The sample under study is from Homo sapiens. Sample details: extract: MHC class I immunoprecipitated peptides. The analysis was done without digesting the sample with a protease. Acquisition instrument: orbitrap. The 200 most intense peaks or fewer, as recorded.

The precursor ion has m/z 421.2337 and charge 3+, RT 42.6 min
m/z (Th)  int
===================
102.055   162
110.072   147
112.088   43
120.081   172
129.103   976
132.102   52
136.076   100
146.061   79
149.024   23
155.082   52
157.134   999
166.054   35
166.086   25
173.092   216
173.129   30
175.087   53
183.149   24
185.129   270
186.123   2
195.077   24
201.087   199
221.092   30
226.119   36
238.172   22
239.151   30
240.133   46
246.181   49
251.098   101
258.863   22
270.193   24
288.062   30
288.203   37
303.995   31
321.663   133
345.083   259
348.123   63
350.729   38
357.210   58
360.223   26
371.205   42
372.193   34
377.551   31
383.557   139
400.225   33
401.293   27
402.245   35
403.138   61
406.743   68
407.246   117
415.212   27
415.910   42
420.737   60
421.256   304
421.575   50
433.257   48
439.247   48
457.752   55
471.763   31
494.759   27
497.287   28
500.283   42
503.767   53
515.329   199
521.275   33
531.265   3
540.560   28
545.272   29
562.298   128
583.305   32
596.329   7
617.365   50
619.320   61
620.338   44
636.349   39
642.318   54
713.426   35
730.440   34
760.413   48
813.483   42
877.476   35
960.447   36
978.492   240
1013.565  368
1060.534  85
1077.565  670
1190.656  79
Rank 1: ALAEM(+15.99)LKENKV (secure)
Chemical formula: C54H96N14O18S
Mass error: +3.6 ppm
Matched intensity: 39%
Backbone bonds with an ion: 8 of 10
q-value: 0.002
Protein: Tropomodulin-1 (TMOD1, P28289)
Protein positions: 243-253
Measured neutral mass: 1260.679 Da
Residues whose order the peaks leave open: K7-E8, K10-V11
Assigned peaks: 102.055 (E immonium) | 157.134 (a2) | 185.129 (b2) | 246.181 (y2) | 348.123 (AEM(+15.99) internal) | 357.210 (y6-NH3^2) | 360.223 (y3) | 407.246 (y7-CH4SO^2) | 439.247 (y7^2) | 494.759 (y8-H2O^2) | 500.283 (KENK internal) | 503.767 (y8^2) | 617.365 (y5) | 713.426 (y6-NH3) | 730.440 (y6) | 813.483 (y7-CH4SO) | 877.476 (y7) | 1013.565 (y9-CH4SO) | 1060.534 (y9-NH3) | 1077.565 (y9) | 1190.656 (y10)